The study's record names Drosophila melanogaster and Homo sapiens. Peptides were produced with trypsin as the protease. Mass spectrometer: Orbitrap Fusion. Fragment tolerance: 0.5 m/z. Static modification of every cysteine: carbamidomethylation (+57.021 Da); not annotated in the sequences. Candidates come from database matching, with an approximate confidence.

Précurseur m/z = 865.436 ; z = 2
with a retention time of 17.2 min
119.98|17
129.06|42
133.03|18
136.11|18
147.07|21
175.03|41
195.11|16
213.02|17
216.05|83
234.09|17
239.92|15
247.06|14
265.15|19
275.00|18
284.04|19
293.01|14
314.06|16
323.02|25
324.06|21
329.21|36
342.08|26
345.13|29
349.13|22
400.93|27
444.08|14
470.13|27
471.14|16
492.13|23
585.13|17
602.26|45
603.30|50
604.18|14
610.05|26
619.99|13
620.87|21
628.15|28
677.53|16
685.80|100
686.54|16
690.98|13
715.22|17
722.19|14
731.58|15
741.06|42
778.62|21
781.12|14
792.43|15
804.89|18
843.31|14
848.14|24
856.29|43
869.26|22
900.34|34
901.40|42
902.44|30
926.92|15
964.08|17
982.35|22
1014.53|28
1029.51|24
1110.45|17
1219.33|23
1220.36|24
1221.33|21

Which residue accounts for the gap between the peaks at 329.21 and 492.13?
The separation is 162.92, consistent with tyrosine (Y) at residue mass 163.06.

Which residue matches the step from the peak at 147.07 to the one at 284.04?
A gap of 136.97 fits histidine (H), residue mass 137.06.

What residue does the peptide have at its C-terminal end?
That is lysine (K).

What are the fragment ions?
* 147.07 = y1 +K
* 284.04 = y2 +H
* 722.19 = y6
* 869.26 = y7 +F
* 982.35 = y8 +L
* 1110.45 = y9 +Q
* 216.05 = b2 +SQ
* 329.21 = b3 +I
* 492.13 = b4 +Y
* 129.06 = y1-H2O
* 602.26 = b5-H2O
* 843.31 = b7-H2O
* 603.30 = b5-NH3 or y5-H2O
* 619.99 = y10++ or b5
* 856.29 = prec-H2O++
* 119.98 = immonium F
* 136.11 = immonium Y

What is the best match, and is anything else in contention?
SQIYQQLFTHAEHK
Confidence in the match: almost certain, 99%